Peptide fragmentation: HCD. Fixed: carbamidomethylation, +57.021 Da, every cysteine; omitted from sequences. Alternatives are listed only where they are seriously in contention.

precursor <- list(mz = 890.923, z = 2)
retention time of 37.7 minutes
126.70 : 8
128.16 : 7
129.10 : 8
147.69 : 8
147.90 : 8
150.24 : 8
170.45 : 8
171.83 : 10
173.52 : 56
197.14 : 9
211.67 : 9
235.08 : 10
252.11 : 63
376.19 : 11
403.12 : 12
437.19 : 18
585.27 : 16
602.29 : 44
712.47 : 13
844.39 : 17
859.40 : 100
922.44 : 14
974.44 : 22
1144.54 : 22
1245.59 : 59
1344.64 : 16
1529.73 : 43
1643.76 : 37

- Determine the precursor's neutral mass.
  1779.831 Da, found by subtracting 1.00728 from the m/z and multiplying the difference by 2.

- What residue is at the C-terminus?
  Arginine [R].

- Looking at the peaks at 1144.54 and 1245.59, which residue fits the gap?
  Observed difference: 101.05. Matching residue: threonine (T). Residue mass: 101.05.

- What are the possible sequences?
  1) HNGQVTGIDWAPESNR: 0.99

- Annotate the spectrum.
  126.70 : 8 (unassigned)
128.16 : 7 (unassigned)
129.10 : 8 (unassigned)
147.69 : 8 (unassigned)
147.90 : 8 (unassigned)
150.24 : 8 (unassigned)
170.45 : 8 (unassigned)
171.83 : 10 (unassigned)
173.52 : 56 (unassigned)
197.14 : 9 (unassigned)
211.67 : 9 (unassigned)
235.08 : 10 (b2-17)
252.11 : 63 (b2)
376.19 : 11 (y3)
403.12 : 12 (unassigned)
437.19 : 18 (b4)
585.27 : 16 (y5-17)
602.29 : 44 (y5)
712.47 : 13 (unassigned)
844.39 : 17 (unassigned)
859.40 : 100 (y7)
922.44 : 14 (b9)
974.44 : 22 (y8)
1144.54 : 22 (y10)
1245.59 : 59 (y11)
1344.64 : 16 (y12)
1529.73 : 43 (y14)
1643.76 : 37 (y15)

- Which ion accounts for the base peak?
  At m/z 859.40: y7, corresponding to the last 7 residues (WAPESNR), charge 1+.

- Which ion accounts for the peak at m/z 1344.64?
  m/z 1344.64 is identified as y12, representing the last 12 residues (VTGIDWAPESNR), charge 1+.

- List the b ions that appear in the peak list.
  b2, b4 and b9.